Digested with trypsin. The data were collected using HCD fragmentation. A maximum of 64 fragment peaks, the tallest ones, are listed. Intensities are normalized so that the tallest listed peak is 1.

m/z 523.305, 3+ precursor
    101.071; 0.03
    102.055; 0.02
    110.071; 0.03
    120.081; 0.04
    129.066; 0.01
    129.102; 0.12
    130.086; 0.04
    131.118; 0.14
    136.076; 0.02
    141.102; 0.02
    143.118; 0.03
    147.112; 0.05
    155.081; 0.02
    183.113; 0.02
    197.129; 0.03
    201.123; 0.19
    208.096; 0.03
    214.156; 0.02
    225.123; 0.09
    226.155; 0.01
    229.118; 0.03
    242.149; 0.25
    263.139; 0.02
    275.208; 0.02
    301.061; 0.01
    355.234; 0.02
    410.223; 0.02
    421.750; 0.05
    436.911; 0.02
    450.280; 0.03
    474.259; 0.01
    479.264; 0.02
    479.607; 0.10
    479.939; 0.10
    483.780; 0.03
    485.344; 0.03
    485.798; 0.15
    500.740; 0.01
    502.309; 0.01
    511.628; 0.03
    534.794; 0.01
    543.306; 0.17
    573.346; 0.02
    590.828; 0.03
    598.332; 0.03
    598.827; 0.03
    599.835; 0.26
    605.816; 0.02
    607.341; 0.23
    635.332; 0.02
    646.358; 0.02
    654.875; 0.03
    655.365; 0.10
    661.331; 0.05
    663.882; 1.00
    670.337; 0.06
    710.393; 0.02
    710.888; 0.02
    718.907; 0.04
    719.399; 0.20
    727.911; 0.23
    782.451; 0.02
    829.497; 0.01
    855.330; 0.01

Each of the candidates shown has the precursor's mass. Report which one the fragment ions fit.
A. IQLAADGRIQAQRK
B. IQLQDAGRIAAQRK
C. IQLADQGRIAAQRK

B

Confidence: 99%
Assignments:
101.07 → Q immonium
129.07 → AG internal
129.10 → y1-H2O
130.09 → y1-NH3
147.11 → y1
214.16 → a2
225.12 → b2-NH3
242.15 → b2
355.23 → b3
450.28 → y8++
485.80 → y9++
502.31 → y4
534.79 → y10-NH3++
543.31 → y10++
573.35 → y5
598.33 → y11-H2O++
598.83 → y11-NH3++
607.34 → y11++
654.88 → y12-H2O++
655.37 → y12-NH3++
663.88 → y12++
718.91 → y13-H2O++
719.40 → y13-NH3++
727.91 → y13++